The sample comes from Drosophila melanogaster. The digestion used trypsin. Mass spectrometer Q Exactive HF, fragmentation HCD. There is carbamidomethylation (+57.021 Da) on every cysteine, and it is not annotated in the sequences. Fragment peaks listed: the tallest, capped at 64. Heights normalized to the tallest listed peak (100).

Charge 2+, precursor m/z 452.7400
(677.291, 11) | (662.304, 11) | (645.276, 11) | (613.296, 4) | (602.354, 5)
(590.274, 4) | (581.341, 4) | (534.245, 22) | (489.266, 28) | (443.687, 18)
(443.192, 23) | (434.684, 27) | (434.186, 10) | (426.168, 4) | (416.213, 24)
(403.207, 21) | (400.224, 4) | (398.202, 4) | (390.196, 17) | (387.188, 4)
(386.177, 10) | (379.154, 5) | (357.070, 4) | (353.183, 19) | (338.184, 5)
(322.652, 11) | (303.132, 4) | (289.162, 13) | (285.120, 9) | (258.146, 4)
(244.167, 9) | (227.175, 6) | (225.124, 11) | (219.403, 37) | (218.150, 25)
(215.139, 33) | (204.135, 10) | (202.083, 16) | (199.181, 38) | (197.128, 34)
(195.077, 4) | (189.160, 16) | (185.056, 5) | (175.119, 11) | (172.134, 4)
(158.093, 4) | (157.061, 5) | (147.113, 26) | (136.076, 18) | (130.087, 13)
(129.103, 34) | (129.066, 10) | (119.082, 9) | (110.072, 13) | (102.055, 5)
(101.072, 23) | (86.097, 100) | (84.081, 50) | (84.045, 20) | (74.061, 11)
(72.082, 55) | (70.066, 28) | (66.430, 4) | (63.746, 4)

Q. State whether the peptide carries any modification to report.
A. None to report.

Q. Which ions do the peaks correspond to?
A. 72.08 -> V immonium; 74.06 -> T immonium; 84.08 -> K-NH3 immonium; 86.10 -> L/I immonium; 129.10 -> y1-H2O; 130.09 -> y1-NH3; 147.11 -> y1; 185.06 -> b2-NH3; 202.08 -> b2; 218.15 -> y2; 285.12 -> b3-H2O; 303.13 -> b3; 390.20 -> y4; 398.20 -> b4-H2O; 400.22 -> y8-H2O++; 416.21 -> b4; 489.27 -> y5; 602.35 -> y6

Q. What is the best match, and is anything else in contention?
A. SNTIVGDAK
Estimated confidence: high

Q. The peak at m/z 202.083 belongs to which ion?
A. The ion at m/z 202.083 is b2, corresponding to the first 2 residues (SN), charge 1+.

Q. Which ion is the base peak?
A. m/z 86.097, ion L/I immonium, the immonium ion of leucine or isoleucine.

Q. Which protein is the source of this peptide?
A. Fasciclin-1 (Fas1, P10674), residues 273 to 281.

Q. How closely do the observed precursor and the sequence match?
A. theoretical_mz=452.7404; error=-0.8 ppm.